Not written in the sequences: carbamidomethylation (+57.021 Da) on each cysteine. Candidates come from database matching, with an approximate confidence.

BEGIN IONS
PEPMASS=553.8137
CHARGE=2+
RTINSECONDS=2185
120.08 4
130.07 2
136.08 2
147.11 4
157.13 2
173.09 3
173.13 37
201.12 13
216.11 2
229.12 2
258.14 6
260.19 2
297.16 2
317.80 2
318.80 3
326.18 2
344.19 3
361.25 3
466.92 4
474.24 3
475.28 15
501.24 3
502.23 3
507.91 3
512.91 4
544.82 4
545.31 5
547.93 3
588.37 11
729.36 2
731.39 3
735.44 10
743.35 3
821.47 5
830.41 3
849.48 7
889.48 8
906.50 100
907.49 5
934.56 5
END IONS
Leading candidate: SLGNFLNTLK, very high
PTMs: none; Chemical formula: C50H83N13O15; Precursor mass error: -0.3 ppm; Intensity explained: 78%; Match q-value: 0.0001; Neutral mass: 1105.613 Da
Fragment assignments: 906.50 (y8); 173.13 (a2); 475.28 (y4); 201.12 (b2); 588.37 (y5); 735.44 (y6); 889.48 (y8-NH3); 849.48 (y7); 258.14 (b3); 545.31 (precursor-NH3++); 147.11 (y1); 120.08 (immonium F); 544.82 (precursor-H2O++); 361.25 (y3); 501.24 (b5-H2O); 502.23 (b5-NH3); 830.41 (b8-NH3); 729.36 (b7-NH3); 260.19 (y2)

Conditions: This one is from Actinidia chinensis. Extracellular vesicles (pollensomes) were isolated from the medium of kiwi pollen germinated in vitro and profiled by proteomics. The aim was to characterise the vesicle proteome and its markers such as ALIX homolog. Sample conditions: material: extracellular vesicles from pollen; treatment: germinated pollen; medium: germination medium (10% sucrose, boric acid, calcium nitrate). Enzymatic digestion was performed using trypsin. MS/MS acquired on TripleTOF 6600.